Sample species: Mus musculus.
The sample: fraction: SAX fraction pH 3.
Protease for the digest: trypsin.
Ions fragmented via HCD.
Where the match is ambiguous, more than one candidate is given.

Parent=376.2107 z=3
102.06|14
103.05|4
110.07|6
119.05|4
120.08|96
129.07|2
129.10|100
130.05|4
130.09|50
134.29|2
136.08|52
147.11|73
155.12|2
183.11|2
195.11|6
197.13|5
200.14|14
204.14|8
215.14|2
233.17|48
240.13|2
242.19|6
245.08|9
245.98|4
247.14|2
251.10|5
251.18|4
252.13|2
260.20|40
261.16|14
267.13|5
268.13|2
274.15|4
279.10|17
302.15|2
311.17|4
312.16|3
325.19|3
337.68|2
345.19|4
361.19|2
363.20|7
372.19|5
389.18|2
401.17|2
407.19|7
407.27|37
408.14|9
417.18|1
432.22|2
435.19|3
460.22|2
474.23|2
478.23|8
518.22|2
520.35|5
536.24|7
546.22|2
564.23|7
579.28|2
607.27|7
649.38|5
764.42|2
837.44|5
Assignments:
m/z 147.11: y1
m/z 260.20: y2
m/z 407.27: y3
m/z 204.14: y3 2+
m/z 520.35: y4
m/z 764.42: y6
m/z 200.14: b2
m/z 363.20: b3
m/z 478.23: b4
m/z 607.27: b5
m/z 129.10: y1-H2O
m/z 130.09: y1-NH3
m/z 242.19: y2-H2O
m/z 183.11: b2-NH3
m/z 345.19: b3-H2O
m/z 460.22: b4-H2O
m/z 579.28: a5
m/z 233.17: internal IF-CO
m/z 245.08: internal DE
m/z 251.10: internal YD-CO
m/z 261.16: internal IF
m/z 279.10: internal YD
m/z 407.19: internal KYD
m/z 408.14: internal YDE
m/z 536.24: internal KYDE
m/z 102.06: E immonium
m/z 120.08: F immonium
m/z 136.08: Y immonium
Proposed sequence: AKYDEIFLK
How sure: 99%
Error: +2.9 ppm | Matched intensity: 85% | Protein match: Epidermal growth factor receptor substrate 15 (Eps15, P42567) | Residues: 226-234 | Taxon: Mus musculus | Measured neutral mass: 1125.610 Da | Order not shown by the fragments: A1-K2